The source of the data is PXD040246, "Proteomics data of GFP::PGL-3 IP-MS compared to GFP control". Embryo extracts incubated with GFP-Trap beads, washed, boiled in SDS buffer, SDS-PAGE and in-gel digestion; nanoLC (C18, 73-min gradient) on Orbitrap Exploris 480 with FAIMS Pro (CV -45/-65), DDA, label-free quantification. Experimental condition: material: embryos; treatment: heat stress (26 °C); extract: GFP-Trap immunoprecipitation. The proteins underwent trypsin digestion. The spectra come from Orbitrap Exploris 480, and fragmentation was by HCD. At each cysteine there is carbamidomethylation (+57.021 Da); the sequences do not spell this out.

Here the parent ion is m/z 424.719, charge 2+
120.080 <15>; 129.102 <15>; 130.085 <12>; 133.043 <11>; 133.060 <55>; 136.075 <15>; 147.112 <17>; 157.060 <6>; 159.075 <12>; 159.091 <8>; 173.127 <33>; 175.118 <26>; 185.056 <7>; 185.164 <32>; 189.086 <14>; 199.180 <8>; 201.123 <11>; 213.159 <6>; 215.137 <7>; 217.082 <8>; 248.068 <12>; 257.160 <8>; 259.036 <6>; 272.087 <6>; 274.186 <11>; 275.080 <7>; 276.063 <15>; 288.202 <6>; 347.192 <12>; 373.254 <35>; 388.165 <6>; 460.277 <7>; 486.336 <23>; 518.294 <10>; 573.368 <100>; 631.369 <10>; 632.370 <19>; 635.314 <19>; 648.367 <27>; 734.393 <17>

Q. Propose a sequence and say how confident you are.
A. {"DCSIVVR": "99%"}

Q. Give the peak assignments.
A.
imm C(cam)	133.043
y_1	175.118
a_2	248.068
y_2-NH3	257.160
y_2	274.186
b_2	276.063
y_3	373.254
y_4	486.336
y_5	573.368

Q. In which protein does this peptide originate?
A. Vacuolar protein sorting-associated protein 51 homolog (vps-51, O01839), residues 298 to 304.

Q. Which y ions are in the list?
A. y1, y2, y3, y4 and y5.

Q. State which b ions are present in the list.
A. b2.